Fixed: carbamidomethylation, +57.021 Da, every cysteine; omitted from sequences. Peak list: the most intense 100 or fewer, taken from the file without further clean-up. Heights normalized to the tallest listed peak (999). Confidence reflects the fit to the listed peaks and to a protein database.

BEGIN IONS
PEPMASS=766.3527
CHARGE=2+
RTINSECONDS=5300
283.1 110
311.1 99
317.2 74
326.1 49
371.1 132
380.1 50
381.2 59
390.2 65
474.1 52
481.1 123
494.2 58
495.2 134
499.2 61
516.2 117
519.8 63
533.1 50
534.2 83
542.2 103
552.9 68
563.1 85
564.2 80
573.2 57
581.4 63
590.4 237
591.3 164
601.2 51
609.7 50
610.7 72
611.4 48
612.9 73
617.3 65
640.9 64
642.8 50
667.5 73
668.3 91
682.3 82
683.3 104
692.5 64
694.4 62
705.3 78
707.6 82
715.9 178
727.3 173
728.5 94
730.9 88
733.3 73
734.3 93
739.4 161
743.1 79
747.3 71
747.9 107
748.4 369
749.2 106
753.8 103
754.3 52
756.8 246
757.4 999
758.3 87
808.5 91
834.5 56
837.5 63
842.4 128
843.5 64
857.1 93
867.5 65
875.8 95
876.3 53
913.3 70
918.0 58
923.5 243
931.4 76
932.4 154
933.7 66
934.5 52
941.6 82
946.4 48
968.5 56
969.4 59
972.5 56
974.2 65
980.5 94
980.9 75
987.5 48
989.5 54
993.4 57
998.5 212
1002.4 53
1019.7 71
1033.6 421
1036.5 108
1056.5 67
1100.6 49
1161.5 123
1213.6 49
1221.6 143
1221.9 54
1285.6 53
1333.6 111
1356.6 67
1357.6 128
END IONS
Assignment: FYSTPDEFAEAVR
Probability correct: 95%
PTMs: none
Elemental formula: C70H98N16O23
Calculated monoisotopic mass: 1530.6991 Da
Intensity explained: 22%
Bond coverage: 5 of 12
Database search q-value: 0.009
Protein match: Bromo domain-containing protein (AB1Y20_020701, A0AB34JYT2)
Protein's organism: Prymnesium parvum
Stretches of unproven order: F1-Y2, S3-T4, P5-E7, A9-V12
Fragment matches:
- a2, 283.1
- b2, 311.1
- b3-H2O, 380.1
- b4-H2O, 481.1
- b4, 499.2
- y6, 692.5
- precursor-H2O++, 757.4
- b8-H2O, 969.4
- b8, 987.5
- y9, 1033.6
- y11, 1221.6
- b12, 1357.6

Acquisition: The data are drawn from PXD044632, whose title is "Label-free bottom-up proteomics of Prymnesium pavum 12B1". This one is from Prymnesium parvum. Sample conditions: strain: 12B1; material: lyophilized cell pellet; extract: tryptic peptides (urea/SDS lysate). Digestion of the proteins employed trypsin. The spectra come from Orbitrap Fusion, and fragmentation was by CID. Expect fragment mass errors of up to 0.5 m/z.